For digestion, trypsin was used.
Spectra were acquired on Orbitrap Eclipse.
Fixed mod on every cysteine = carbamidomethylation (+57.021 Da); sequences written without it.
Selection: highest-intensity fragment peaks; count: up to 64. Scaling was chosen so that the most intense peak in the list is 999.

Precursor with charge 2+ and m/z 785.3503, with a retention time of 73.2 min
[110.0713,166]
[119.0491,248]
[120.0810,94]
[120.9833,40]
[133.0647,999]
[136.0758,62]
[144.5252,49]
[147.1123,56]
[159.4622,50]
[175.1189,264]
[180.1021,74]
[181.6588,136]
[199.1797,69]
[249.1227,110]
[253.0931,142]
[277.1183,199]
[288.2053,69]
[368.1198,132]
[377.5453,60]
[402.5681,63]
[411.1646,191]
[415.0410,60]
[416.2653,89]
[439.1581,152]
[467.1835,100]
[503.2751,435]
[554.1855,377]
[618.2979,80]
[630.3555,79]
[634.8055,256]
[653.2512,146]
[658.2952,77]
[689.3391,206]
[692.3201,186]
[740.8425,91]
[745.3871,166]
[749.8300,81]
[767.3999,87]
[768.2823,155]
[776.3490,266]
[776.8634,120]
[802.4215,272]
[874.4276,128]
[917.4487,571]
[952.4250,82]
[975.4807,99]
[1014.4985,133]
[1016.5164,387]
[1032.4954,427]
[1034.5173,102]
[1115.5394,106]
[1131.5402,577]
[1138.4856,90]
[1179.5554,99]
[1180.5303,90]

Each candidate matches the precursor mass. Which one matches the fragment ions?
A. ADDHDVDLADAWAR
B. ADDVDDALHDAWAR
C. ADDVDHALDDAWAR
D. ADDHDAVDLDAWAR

Option: A; peptide: ADDHDVDLADAWAR.

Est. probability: 0.99
Annotation:
110.0713 → immonium H
175.1189 → y1
253.0931 → int DH
368.1198 → int DDH
411.1646 → a4
439.1581 → b4
503.2751 → y4
554.1855 → b5
618.2979 → y5
634.8055 → y11++
653.2512 → b6
689.3391 → y6
692.3201 → y12++
749.8300 → y13++
768.2823 → b7
776.3490 → precursor-H2O++
802.4215 → y7
917.4487 → y8
1016.5164 → y9
1131.5402 → y10